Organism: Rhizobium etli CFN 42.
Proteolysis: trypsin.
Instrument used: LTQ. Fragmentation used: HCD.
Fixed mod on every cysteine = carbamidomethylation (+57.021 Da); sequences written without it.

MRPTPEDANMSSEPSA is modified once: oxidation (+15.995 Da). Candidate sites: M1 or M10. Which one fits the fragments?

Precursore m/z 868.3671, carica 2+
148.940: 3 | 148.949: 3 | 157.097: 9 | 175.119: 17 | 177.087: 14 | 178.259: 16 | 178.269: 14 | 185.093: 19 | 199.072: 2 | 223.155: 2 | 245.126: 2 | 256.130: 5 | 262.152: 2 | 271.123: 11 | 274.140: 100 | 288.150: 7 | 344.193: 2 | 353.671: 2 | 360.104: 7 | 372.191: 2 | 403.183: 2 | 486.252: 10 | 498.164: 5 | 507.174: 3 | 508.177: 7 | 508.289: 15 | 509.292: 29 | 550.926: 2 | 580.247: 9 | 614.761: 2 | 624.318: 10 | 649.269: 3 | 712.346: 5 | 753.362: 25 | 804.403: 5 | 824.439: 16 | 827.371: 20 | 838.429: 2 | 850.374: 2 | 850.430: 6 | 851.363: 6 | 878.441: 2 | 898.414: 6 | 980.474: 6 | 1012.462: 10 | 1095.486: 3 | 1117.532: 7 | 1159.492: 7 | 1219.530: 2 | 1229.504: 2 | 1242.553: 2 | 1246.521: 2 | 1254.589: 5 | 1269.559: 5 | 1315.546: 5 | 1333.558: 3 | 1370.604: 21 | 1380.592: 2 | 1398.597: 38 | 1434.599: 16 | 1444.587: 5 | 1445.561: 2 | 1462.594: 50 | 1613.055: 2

M10 is the modified position, so the peptide reads MRPTPEDANM[+15.9949]SSEPSA. With the modification on M10 there is a fit to b4+ at 486.252, b7+ at 827.371 and b9+ at 1012.462; with it on M1 there is not.

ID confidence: secure, 99%
Assignments:
274.14: y3+
1462.59: b13+
1398.60: b13-CH4SO+
827.37: b7+
185.09: int. PS
1434.60: a13+
177.09: y2+
271.12: b2-NH3+
486.25: b4+
1012.46: b9+
580.25: b10++
157.10: int. PS-CO
288.15: b2+
1159.49: b10+
898.41: b8+
1444.59: b13-H2O+
256.13: y3-H2O+
1269.56: b12-CH4SO+
712.35: b6+
1315.55: b12-H2O+
1333.56: b12+
1095.49: b10-CH4SO+
1445.56: b13-NH3+
614.76: b11-H2O++
1229.50: b11-NH3+
1246.52: b11+
403.18: y4+